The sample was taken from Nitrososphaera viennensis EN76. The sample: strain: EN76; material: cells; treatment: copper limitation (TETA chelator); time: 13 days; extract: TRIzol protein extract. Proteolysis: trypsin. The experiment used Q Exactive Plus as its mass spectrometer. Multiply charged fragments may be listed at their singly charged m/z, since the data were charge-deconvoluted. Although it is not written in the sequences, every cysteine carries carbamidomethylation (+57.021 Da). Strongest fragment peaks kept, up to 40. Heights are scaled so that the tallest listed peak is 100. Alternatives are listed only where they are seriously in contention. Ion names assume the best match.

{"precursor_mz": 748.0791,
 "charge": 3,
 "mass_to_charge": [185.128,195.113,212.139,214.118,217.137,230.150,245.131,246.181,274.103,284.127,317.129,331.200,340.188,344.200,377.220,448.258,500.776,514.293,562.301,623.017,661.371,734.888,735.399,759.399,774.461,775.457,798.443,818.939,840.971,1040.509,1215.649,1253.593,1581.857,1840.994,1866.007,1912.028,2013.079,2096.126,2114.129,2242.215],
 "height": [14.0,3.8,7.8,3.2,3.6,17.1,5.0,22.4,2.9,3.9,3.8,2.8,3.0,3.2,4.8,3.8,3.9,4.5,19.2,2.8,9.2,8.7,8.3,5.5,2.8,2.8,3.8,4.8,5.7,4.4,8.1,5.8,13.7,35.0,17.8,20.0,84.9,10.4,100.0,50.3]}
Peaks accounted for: 246.181 [y2], 377.220 [y3], 448.258 [y4], 562.301 [y5], 661.371 [y6], 774.461 [y7], 500.776 [y9++], 1215.649 [y12], 1840.994 [y18], 1912.028 [y19], 2013.079 [y20], 2114.129 [y21], 230.150 [b2], 331.200 [b3], 514.293 [b10++], 734.888 [b15++], 1581.857 [b16], 840.971 [b17++], 1866.007 [b19], 2096.126 [b21], 212.139 [b2-H2O], 2242.215 [prec], 185.128 [int(AI)], 214.118 [int(VN)], 274.103 [int(DGT)], 284.127 [int(GPE)], 317.129 [int(NAM)], 340.188 [int(PEL)]
What it could be:
#1 KTTAAIIRGDGTGPELVNAMVK	0.99
PTMs: none
Cleavages seen: 13 of 21
Protein: Putative isocitrate/isopropylmalate dehydrogenase (icd, A0A060HKT0)
Species: Nitrososphaera viennensis
Precursor neutral mass: 2241.215 Da
Residues whose order the peaks leave open: A5-D10, G11-G13, P14-E15